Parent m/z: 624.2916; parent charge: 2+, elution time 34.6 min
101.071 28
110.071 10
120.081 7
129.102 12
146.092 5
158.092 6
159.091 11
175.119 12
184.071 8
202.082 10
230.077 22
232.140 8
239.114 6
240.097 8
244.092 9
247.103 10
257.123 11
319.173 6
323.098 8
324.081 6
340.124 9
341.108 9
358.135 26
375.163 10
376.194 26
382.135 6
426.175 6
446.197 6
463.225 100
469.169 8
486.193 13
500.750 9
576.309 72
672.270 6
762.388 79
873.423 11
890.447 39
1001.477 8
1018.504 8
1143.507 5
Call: NDQQWISGSGR - 0.99
Chemical formula: C51H78N18O19 | Calculated monoisotopic mass: 1246.5691 Da | Mass error: -0.3 ppm | Intensity explained: 84% | Bond coverage: 9 of 10 | Measured neutral mass: 1246.569 Da
Fragment ions:
  463.225 y5
  762.388 y7
  576.309 y6
  890.447 y8
  101.071 Q immonium
  358.135 b3
  376.194 y4
  230.077 b2
  486.193 b4
  175.119 y1
  257.123 QQ internal
  159.091 W immonium
  873.423 y8-17
  202.082 a2
  500.750 y9-18^2+
  341.108 b3-17
  340.124 b3-18
  244.092 DQ internal
  1018.504 y9
  232.140 y2
  469.169 b4-17
  1001.477 y9-17
  158.092 y1-17
  672.270 b5
  319.173 y3
  446.197 y5-17

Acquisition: Sample origin: Drosophila melanogaster. Enzyme: trypsin. Data were collected with HCD fragmentation on Q Exactive.